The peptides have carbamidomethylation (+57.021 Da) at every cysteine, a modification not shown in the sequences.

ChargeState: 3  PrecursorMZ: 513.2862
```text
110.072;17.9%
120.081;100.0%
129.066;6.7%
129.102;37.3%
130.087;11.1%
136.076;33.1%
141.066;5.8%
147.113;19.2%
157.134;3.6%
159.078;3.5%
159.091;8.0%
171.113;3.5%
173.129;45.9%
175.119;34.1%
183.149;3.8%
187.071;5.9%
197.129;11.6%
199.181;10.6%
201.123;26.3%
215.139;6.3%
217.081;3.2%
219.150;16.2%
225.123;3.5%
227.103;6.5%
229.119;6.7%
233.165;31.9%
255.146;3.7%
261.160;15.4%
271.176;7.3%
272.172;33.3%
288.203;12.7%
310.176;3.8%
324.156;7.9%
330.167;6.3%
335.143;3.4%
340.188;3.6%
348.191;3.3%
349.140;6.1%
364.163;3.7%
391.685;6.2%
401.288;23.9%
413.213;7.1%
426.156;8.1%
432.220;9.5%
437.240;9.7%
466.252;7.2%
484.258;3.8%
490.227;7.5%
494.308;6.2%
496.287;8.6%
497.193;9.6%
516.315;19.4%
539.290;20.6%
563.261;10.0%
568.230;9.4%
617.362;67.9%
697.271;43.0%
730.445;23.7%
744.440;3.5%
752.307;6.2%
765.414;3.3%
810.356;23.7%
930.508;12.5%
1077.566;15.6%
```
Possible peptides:
1) SLFIFGEDNIVRK (secure)
PTMs: none
Theoretical neutral mass: 1536.8300 Da
Precursor mass error: +4.4 ppm
Share of listed intensity explained: 32%
Backbone bonds with an ion: 7 of 12
Precursor neutral mass: 1536.837 Da
Order not fixed by the main ion series: S1-L2, D8-R12
Annotation: 147.113 is y1, 744.440 is y6, 437.240 is y7^2, 930.508 is y8, 1077.566 is y9, 539.290 is y9^2, 201.123 is b2, 348.191 is b3, 129.102 is y1-18, 130.087 is y1-17, 173.129 is a2, 120.081 is Imm-F
Another precursor seems to contribute: CQHAAEIITDLLR (3+, m/z 513.94): 175.119 is y1, 288.203 is y2, 401.288 is y3, 426.156 is b3, 497.193 is b4, 516.315 is y4, 568.230 is b5, 617.362 is y5, 697.271 is b6, 730.445 is y6, 810.356 is b7

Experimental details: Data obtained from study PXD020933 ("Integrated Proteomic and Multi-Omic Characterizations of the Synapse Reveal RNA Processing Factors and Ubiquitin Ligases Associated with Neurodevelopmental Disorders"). The study covers Homo sapiens and Mus musculus. Conditions of this sample: strain: hiPSC-derived induced neurons; material: induced neurons; time: 3 weeks; extract: postsynaptic density fraction. Peptides were generated by digestion with trypsin. The spectra come from Q Exactive, and fragmentation was by HCD.